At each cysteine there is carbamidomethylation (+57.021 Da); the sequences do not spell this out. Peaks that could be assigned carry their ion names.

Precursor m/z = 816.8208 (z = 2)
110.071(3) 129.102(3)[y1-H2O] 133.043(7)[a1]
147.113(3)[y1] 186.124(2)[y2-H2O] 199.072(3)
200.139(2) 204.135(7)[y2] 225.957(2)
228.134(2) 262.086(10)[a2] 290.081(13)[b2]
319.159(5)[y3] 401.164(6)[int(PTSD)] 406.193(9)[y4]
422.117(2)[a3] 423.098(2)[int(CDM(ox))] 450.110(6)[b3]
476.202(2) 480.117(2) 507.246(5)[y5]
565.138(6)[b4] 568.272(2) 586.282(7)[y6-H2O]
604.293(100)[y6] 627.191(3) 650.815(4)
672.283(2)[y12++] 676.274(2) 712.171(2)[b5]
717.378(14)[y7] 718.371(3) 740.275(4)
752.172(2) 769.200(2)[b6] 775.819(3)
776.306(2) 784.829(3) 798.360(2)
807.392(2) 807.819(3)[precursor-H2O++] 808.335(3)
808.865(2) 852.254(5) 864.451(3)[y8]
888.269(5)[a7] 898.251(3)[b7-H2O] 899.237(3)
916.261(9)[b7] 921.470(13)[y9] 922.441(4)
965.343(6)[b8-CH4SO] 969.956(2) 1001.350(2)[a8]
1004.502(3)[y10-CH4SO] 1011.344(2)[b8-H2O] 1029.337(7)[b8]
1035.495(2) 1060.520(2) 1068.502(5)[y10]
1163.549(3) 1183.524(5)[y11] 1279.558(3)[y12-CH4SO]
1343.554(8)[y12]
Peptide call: CECDM(ox)GFIPTSDGK
How sure: 99%
Backbone bonds with an ion: 12 of 13
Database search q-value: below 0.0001
Measured neutral mass: 1631.627 Da
Residues whose order the peaks leave open: C1-E2

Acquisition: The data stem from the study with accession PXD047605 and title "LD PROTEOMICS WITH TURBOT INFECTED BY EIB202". Material from Scophthalmus maximus was analysed. The sample: material: liver lipid droplets; time: 48 hours post-injection; treatment: PBS injection (control). The proteins were cleaved with trypsin. The instrument was Q Exactive HF, and the fragmentation method was HCD.